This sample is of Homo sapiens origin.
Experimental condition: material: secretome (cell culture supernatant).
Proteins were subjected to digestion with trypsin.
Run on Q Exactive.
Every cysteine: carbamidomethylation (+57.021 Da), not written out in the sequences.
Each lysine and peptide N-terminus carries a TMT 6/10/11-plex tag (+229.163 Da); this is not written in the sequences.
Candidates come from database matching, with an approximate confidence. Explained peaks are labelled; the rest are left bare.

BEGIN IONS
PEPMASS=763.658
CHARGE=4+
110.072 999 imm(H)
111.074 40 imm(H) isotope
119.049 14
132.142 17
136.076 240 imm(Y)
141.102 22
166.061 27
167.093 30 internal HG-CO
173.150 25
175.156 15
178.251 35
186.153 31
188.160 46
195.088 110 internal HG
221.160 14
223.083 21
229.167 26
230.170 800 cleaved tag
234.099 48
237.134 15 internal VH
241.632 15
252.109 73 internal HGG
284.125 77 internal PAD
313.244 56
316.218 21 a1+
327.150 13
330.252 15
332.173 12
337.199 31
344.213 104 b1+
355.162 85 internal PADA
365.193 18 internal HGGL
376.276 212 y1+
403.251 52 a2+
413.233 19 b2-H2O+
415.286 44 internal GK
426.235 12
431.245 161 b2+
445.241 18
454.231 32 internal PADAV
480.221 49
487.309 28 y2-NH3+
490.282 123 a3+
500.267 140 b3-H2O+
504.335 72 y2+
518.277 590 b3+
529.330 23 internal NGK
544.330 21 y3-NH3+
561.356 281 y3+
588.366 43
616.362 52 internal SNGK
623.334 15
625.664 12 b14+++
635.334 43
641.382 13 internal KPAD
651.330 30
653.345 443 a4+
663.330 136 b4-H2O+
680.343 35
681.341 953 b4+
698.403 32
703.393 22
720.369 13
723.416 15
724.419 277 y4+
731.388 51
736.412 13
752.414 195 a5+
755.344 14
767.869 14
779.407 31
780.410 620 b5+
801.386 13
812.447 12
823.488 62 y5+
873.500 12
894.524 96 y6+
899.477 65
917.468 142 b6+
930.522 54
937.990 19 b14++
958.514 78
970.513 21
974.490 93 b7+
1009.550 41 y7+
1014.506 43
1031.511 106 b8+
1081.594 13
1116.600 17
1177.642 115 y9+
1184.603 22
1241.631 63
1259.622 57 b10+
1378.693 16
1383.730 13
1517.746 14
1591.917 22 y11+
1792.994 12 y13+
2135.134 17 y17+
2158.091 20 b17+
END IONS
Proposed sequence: NSSYVHGGLDSNGKPADAVYGQK
Match probability: 99%
Molecular formula: C125[13C]12H214N33[15N]3O42
Backbone bonds with an ion: 18 of 22
Observed mass: 3050.603 Da